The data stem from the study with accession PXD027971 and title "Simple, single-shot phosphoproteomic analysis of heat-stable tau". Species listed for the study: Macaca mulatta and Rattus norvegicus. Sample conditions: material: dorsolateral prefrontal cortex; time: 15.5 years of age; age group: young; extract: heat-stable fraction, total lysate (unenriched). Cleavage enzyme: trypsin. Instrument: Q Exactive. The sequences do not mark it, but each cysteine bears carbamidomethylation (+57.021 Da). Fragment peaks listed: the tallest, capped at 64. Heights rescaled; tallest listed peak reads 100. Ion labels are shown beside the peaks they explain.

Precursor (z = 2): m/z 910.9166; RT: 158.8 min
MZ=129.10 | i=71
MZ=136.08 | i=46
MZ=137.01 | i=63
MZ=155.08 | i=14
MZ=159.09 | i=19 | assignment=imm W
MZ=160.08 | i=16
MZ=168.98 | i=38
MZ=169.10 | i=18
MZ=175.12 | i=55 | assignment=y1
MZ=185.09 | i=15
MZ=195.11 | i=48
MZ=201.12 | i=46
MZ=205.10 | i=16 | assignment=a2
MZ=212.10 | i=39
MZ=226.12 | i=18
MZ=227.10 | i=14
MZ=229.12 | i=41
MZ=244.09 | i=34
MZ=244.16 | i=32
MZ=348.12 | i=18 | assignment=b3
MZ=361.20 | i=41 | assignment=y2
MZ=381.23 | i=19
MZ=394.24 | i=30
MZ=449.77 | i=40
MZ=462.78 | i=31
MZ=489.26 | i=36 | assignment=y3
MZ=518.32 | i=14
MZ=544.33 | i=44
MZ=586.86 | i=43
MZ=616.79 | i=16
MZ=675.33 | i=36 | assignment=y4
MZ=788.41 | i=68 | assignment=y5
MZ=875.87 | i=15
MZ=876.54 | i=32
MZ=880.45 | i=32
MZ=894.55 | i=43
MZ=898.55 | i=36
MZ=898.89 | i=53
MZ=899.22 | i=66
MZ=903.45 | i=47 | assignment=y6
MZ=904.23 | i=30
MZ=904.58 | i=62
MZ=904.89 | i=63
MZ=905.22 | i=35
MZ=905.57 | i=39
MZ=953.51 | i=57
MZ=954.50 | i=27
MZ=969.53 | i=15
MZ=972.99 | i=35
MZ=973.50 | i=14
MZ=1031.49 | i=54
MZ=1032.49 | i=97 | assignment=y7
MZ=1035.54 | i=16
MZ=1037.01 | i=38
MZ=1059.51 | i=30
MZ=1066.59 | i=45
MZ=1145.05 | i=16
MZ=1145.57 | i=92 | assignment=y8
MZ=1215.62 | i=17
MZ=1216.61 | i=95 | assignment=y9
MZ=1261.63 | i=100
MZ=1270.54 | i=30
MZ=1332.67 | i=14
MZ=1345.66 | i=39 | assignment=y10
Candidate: MTDQEAIEDLWQWR
Estimated confidence: 99%
Chemical formula: C80H117N21O26S
Precursor error: -0.7 ppm
Explained intensity: 27%
Bonds covered: 11 of 13
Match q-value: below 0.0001
Protein match: Nucleophosmin (Npm1, D3ZXI2)
Protein positions: 276-289
Taxon: Rattus norvegicus
Order not fixed by the main ion series: M1-D3